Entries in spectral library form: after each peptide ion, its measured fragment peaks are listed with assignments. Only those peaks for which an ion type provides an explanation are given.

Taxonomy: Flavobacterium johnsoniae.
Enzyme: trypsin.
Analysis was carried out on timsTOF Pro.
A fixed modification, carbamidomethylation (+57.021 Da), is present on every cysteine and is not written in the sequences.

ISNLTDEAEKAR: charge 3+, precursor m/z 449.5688
245.078 5 int. DE
315.168 11 b3
485.286 6 y4-H2O
503.296 7 y4
557.302 6 y5-NH3
565.278 6 y10-NH3^2+
574.330 29 y5
608.305 7 y11-H2O^2+
608.797 6 y11-NH3^2+
703.379 45 y6
818.396 100 y7
902.416 12 y8-NH3
919.450 93 y8
1032.533 28 y9
Match confidence: near certain, 99%